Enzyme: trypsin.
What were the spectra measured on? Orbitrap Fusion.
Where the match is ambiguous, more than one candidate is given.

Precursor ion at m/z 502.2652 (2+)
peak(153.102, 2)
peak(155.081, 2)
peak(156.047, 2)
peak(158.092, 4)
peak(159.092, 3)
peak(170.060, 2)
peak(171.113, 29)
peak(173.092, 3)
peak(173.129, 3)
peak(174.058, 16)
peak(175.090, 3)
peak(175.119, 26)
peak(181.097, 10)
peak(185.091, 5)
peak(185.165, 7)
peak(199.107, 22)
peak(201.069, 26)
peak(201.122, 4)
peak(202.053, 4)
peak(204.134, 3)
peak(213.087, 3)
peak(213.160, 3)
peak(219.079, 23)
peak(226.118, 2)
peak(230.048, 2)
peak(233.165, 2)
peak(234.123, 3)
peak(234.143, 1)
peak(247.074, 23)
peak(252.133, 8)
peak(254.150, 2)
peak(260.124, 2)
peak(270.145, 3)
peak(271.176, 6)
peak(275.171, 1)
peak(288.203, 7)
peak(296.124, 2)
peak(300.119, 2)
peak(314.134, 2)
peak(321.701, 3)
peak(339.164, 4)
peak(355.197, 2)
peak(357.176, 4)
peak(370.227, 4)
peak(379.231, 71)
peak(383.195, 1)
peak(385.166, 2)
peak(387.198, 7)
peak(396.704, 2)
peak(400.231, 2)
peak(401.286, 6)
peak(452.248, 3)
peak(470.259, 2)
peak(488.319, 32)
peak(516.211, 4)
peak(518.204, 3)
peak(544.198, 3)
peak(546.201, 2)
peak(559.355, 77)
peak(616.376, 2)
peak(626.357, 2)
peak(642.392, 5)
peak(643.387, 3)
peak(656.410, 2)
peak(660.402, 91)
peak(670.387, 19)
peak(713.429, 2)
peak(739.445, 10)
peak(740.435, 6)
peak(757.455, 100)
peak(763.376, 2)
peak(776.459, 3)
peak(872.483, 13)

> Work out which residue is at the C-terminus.
The residue is arginine (R).

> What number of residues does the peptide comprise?
A total of 9 residues.

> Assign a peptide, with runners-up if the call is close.
MDPTASILR [very high, 99%]

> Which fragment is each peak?
175.12 [y1] | 288.20 [y2] | 401.29 [y3] | 488.32 [y4] | 559.36 [y5] | 660.40 [y6] | 757.46 [y7] | 379.23 [y7++] | 872.48 [y8] | 247.07 [b2] | 516.21 [b5] | 158.09 [y1-NH3] | 271.18 [y2-NH3] | 642.39 [y6-H2O] | 321.70 [y6-H2O++] | 739.45 [y7-H2O] | 740.44 [y7-NH3] | 370.23 [y7-H2O++] | 219.08 [a2] | 155.08 [int TA-H2O] | 171.11 [int PT-CO] | 173.09 [int TA] | 173.13 [int SI-CO] | 181.10 [int PT-H2O] | 185.09 [int DP-CO] | 199.11 [int PT] | 201.12 [int SI] | 213.09 [int DP] | 252.13 [int PTA-H2O] | 260.12 [int TAS] | 270.15 [int PTA] | 296.12 [int DPT-H2O] | 314.13 [int DPT] | 357.18 [int PTAS] | 470.26 [int PTASI]

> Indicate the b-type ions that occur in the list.
b2 and b5.

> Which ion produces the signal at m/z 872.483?
The peak at m/z 872.483 is y8: the last 8 residues (DPTASILR), charge 1+.